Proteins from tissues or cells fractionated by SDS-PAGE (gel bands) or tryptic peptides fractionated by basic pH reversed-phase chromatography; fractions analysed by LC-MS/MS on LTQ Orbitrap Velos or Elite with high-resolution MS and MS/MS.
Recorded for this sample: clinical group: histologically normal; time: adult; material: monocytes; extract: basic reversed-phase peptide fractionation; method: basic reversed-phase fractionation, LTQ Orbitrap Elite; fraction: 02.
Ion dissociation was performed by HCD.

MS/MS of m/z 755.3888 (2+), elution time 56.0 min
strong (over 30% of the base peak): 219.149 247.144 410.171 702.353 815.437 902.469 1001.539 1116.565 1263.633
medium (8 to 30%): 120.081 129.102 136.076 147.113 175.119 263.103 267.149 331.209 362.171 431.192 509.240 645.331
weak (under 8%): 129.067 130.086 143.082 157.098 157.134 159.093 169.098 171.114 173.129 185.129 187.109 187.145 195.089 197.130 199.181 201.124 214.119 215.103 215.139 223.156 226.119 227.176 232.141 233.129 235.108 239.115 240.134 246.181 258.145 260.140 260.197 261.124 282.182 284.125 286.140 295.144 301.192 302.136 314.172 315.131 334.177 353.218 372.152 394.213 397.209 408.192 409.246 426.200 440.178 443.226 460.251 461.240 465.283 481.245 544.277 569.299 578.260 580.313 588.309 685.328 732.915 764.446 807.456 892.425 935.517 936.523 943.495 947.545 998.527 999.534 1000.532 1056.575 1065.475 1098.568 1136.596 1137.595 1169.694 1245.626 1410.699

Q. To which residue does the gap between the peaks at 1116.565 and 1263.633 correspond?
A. The gap is 147.068, which matches phenylalanine (F), residue mass 147.068.

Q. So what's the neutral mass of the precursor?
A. From (m/z − 1.00728) × 2 we get 1508.763 Da.

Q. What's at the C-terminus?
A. Arginine, written R.

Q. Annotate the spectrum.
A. y1 (175.119) | y2 (232.141) | y3 (331.209) | y4 (460.251) | y5 (588.309) | y6 (645.331) | y7 (702.353) | y8 (815.437) | y9 (902.469) | y10 (1001.539) | y11 (1116.565) | y12 (1263.633) | y13 (1410.699) | b2 (247.144) | b3 (394.213) | b4 (509.240) | y4-NH3 (443.226) | y7-NH3 (685.328) | y12-H2O (1245.626) | a2 (219.149) | a4 (481.245) | int VG-CO (129.102) | int VG (157.098) | int VS-H2O (169.098) | int IG (171.114) | int SI-CO (173.129) | int VS (187.109) | int SI (201.124) | int DV (215.103) | int FD-CO (235.108) | int SIG-H2O (240.134) | int SIG (258.145) | int FD (263.103) | int FF-CO (267.149) | int DVS-H2O (284.125) | int EVG (286.140) | int FF (295.144) | int DVS (302.136) | int GQE (315.131) | int FDV (362.171) | int GGQE (372.152) | int FFD (410.171) | imm(F) (120.081)

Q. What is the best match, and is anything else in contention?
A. VFFDVSIGGQEVGR
Chance of being right: 99%

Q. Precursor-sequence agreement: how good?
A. +0.5 ppm, based on a calculated m/z of 755.3884.

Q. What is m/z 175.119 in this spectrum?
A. m/z 175.119 is y1: the last residue (R), charge 1+.

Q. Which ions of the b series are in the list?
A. b2, b3 and b4.

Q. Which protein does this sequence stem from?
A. Peptidyl-prolyl cis-trans isomerase H (PPIH, O43447), residues 13 to 26.